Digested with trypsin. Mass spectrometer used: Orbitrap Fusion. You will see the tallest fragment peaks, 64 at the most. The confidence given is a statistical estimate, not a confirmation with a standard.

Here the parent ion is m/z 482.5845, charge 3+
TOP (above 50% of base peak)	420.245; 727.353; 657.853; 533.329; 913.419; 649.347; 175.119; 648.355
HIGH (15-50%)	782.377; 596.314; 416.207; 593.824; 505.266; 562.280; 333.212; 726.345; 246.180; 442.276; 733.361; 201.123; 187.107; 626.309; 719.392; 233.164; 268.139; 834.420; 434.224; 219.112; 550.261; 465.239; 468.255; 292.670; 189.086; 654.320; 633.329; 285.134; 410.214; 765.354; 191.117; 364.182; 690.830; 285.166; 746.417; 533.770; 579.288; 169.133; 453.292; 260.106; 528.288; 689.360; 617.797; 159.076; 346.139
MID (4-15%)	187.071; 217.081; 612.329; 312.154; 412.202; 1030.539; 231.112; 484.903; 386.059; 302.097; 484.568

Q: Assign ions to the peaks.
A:
y_2	246.18
y_3	333.21
y_4	420.25
y_5	533.33
y_6	648.36
y_7	719.39
y_8	834.42
y_10	1030.54
y_11++	593.82
y_12++	657.85
b_2	260.11
b_3	416.21
b_5	612.33
b_6	727.35
b_6++	364.18
b_8	913.42
internal-DA-CO	159.08
internal-DA	187.07
internal-SV	187.11
internal-IS	201.12
internal-QR	285.17
internal-DAD	302.10
internal-PVD	312.15
internal-RPVD	468.26

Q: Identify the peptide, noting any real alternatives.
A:
1) MQRPVDADISSVK: 0.99

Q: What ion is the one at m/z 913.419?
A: m/z 913.419 represents b_8, namely the first 8 residues (MQRPVDAD), charge 1+.

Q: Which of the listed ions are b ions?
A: b2, b3, b5, b6 and b8.